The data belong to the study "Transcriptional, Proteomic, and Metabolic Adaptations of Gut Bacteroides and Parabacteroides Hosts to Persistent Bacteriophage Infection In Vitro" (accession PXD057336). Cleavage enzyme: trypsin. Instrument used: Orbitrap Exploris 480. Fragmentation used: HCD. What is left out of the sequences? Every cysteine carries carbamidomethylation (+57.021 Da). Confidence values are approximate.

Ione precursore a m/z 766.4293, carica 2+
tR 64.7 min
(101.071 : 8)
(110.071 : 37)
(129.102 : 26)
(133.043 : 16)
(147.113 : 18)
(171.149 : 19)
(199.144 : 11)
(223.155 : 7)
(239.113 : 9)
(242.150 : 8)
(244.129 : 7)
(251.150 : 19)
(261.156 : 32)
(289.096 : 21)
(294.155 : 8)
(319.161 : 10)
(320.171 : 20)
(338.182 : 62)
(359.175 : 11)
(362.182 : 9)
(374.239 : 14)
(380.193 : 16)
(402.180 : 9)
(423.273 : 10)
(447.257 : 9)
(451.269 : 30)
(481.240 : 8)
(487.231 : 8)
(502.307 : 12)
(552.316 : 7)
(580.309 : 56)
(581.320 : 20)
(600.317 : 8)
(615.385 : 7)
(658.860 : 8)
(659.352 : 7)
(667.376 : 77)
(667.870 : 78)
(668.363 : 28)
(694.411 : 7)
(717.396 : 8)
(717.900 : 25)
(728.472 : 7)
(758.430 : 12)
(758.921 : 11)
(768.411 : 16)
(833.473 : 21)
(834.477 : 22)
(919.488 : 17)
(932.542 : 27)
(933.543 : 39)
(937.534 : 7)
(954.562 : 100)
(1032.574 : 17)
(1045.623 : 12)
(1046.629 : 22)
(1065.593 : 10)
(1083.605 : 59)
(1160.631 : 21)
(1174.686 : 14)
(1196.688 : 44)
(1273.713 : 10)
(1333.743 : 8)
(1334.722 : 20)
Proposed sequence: VVCQIVSSLVKGDK
Certainty: secure
PTMs: only the fixed ones; Calculated monoisotopic mass: 1530.8440 Da; Error: +0.1 ppm; Protein match: Large ribosomal subunit protein bL21 (rplU, A0A139LBU6); Position in protein: 60-73; Measured neutral mass: 1530.844 Da; Stretches of unproven order: S7-V10, G12-D13
Ions assigned: 101.071 immonium Q; 129.102 y1-H2O; 133.043 immonium C(cam); 147.113 y1; 171.149 a2; 199.144 b2; 244.129 y2-H2O; 319.161 y3; 359.175 b3; 447.257 y4; 487.231 b4; 600.317 b5; 768.411 b7-H2O; 833.473 y8; 834.477 y8 M+1; 932.542 y9; 1045.623 y10